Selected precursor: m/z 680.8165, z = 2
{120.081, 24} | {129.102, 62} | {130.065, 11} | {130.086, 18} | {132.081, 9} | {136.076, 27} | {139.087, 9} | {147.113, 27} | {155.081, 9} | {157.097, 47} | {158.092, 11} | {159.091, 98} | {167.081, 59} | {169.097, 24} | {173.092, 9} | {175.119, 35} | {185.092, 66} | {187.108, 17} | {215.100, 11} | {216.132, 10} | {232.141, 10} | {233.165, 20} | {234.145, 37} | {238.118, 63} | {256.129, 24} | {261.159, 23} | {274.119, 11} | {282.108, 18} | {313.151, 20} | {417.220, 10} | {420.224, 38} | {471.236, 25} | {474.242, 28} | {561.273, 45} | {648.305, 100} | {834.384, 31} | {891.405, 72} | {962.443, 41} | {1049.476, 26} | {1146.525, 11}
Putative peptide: VDPSAGWSSGGGAGR 0.99
Theoretical neutral mass: 1359.6167 Da | Intensity explained: 68% | Bond coverage: 11 of 14 | Precursor neutral mass: 1359.618 Da
Labelled peaks:
y8 648.31
imm. W 159.09
y10 891.41
int(PS) 185.09
int(PSA-H2O) 238.12
int(PS-H2O) 167.08
int(PS-CO) 157.10
y7 561.27
y11 962.44
y1 175.12
y9 834.38
y6 474.24
y12 1049.48
int(PSA) 256.13
int(PSAG) 313.15
a2 187.11
y1-NH3 158.09
int(WS) 274.12
y13 1146.53
b2 215.10
y5 417.22
y2 232.14

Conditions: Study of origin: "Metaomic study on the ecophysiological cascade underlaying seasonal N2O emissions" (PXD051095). Bead-beating in TEAB/NaDOC/B-PER, TCA precipitation, urea, DTT/IAA, trypsin digestion, HLB SPE; nanoLC C18 150-min gradient on Q Exactive Plus, DDA top10 HCD. Conditions of this sample: organism: wastewater treatment plant microbial community; extract: total protein, tryptic peptides. Proteins were cut into peptides with trypsin. Measured on Q Exactive Plus (HCD).